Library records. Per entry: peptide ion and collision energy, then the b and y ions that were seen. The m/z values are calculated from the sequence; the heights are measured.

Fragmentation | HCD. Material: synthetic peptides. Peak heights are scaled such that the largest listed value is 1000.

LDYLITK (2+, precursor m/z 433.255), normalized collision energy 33
147.113: 400 [y1]
229.118: 320 [b2]
248.160: 1000 [y2]
361.245: 570 [y3]
392.182: 850 [b3]
474.329: 280 [y4]
505.266: 120 [b4]
637.392: 570 [y5]
752.419: 770 [y6]

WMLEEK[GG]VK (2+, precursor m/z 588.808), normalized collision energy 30
147.113: 80 [y1]
246.181: 40 [y2]
318.127: 220 [b2]
430.248: 20 [y6^2+]
431.211: 40 [b3]
488.319: 90 [y3]
495.768: 10 [y7^2+]
617.362: 170 [y4]
746.404: 300 [y5]
859.488: 1000 [y6]
990.529: 330 [y7]
1030.503: 20 [b7]

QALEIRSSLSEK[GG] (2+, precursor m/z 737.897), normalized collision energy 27
200.103: 220 [b2]
261.156: 1000 [y1]
313.187: 170 [b3]
390.198: 220 [y2]
477.230: 470 [y3]
517.285: 20 [y8^2+]
555.314: 40 [b5]
581.807: 30 [y9^2+]
590.314: 90 [y4]
607.822: 30 [b11^2+]
638.349: 110 [y10^2+]
673.867: 60 [y11^2+]
677.346: 60 [y5]
764.378: 70 [y6]
798.447: 40 [b7]
885.479: 70 [b8]
920.480: 260 [y7]
998.563: 420 [b9]
1033.564: 280 [y8]
1085.595: 290 [b10]
1162.606: 330 [y9]
1214.638: 600 [b11]
1275.690: 340 [y10]
1346.727: 50 [y11]

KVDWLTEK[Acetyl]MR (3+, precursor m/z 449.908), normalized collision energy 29
175.119: 180 [y1]
228.171: 70 [b2]
238.636: 60 [y3^2+]
303.157: 20 [y4^2+]
306.159: 300 [y2]
343.198: 110 [b3]
353.681: 100 [y5^2+]
372.208: 40 [b6^2+]
476.265: 680 [y3]
529.277: 340 [b4]
587.302: 120 [b9^2+]
605.308: 890 [y4]
642.361: 260 [b5]
706.355: 1000 [y5]
743.409: 20 [b6]
819.439: 10 [y6]
872.451: 10 [b7]

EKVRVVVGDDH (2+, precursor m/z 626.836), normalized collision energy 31
156.077: 1000 [y1]
271.104: 750 [y2]
386.131: 50 [y3]
443.152: 380 [y4]
498.267: 40 [y9^2+]
513.314: 60 [b4]
542.221: 180 [y5]
549.301: 90 [b10^2+]
562.315: 170 [y10^2+]
612.383: 60 [b5]
641.289: 70 [y6]
711.451: 180 [b6]
740.357: 30 [y7]
810.520: 300 [b7]
867.541: 50 [b8]
896.458: 40 [y8]
982.568: 670 [b9]
995.527: 60 [y9]
1097.595: 950 [b10]

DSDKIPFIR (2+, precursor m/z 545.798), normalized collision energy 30
175.119: 70 [y1]
203.066: 30 [b2]
318.093: 30 [b3]
387.255: 50 [y6^2+]
435.271: 20 [y3]
444.769: 50 [y7^2+]
446.188: 90 [b4]
488.285: 120 [y8^2+]
532.324: 1000 [y4]
559.272: 230 [b5]
645.408: 300 [y5]
773.503: 80 [y6]
803.393: 20 [b7]
888.530: 50 [y7]
916.477: 20 [b8]

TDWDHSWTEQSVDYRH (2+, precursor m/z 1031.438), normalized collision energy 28
156.077: 91 [y1]
312.178: 45 [y2]
475.241: 1000 [y3]
518.188: 45 [b4]
590.268: 182 [y4]
655.247: 318 [b5]
689.337: 91 [y5]
704.318: 91 [y11^2+]
742.279: 318 [b6]
772.847: 636 [y12^2+]
776.369: 136 [y6]
830.361: 136 [y13^2+]
904.427: 182 [y7]
923.401: 591 [y14^2+]
928.358: 136 [b7]
953.903: 455 [b15^2+]
1029.406: 91 [b8]
1033.470: 227 [y8]
1134.517: 409 [y9]
1158.449: 91 [b9]
1286.507: 91 [b10]
1320.597: 318 [y10]
1407.629: 409 [y11]
1544.688: 45 [y12]
1587.635: 182 [b13]